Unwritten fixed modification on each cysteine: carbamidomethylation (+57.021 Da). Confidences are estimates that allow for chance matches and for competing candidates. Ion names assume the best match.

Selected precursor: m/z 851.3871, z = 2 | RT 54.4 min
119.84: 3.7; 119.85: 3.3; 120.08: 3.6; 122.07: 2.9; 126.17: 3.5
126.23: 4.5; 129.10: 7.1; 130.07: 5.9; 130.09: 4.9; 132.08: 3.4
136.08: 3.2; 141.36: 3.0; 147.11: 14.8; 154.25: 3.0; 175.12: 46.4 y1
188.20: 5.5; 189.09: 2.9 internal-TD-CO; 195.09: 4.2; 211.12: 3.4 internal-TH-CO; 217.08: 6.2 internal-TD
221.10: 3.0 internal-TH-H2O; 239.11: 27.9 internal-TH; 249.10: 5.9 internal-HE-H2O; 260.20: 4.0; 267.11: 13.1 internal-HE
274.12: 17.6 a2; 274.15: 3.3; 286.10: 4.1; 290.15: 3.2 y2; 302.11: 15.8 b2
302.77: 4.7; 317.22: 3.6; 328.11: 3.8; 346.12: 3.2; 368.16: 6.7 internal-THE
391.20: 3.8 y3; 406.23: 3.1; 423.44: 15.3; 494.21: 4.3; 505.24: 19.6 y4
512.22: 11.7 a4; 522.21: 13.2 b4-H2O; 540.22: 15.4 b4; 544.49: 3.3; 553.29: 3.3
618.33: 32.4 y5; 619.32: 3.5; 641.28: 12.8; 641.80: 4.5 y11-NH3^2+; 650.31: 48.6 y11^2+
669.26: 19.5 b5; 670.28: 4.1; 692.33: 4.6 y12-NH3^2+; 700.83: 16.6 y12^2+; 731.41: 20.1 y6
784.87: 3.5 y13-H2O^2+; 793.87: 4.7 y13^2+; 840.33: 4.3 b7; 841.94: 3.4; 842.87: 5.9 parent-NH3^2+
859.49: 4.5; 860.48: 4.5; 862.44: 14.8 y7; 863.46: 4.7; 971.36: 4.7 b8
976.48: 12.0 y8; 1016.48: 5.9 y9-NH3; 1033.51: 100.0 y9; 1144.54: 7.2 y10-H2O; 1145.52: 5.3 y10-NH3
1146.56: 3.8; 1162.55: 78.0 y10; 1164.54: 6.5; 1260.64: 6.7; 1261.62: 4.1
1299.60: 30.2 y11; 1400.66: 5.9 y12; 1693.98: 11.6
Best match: DWTHEGNMIINTDR
Confidence in the match: 99%
Competing matches: none
Elemental formula: C71H108N22O25S
Calculated mass: 1700.7577 Da
Matched intensity: 76%
Bond coverage: 13 of 13
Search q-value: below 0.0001
Protein: Bent, isoform F (bt, D1YSG0)
Taxon: Drosophila melanogaster
Measured neutral mass: 1700.760 Da
Residues whose order the peaks leave open: none

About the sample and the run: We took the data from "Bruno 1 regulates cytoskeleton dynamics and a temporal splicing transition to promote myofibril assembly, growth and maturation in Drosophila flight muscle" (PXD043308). In terms of species, the sample is from Drosophila melanogaster. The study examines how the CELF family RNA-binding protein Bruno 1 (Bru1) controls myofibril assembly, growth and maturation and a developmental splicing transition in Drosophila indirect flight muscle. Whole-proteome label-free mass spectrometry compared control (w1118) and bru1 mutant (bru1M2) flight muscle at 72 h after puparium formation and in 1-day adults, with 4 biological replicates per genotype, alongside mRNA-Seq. Recorded for this sample: material: flight muscle. Proteins were proteolysed with trypsin. Note that the data were acquired on Q Exactive HF with HCD fragmentation.